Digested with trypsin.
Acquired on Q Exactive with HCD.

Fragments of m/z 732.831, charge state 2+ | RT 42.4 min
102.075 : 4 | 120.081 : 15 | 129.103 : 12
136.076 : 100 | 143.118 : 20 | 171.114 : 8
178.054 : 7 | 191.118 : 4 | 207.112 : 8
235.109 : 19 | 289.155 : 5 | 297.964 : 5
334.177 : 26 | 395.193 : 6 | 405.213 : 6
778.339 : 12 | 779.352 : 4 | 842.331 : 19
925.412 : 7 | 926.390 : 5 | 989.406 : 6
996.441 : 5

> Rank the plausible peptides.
{"GLYAAFDC(+57.02)TATM(+15.99)K": "confident"}

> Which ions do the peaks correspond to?
- 136.08: imm Y
- 334.18: b3
- 143.12: a2
- 842.33: y7
- 235.11: internal YA
- 120.08: imm F
- 129.10: y1-H2O
- 778.34: y7-CH4SO
- 171.11: b2
- 207.11: internal YA-CO
- 925.41: y8-CH4SO
- 989.41: y8
- 395.19: y3
- 405.21: b4
- 996.44: y9-CH4SO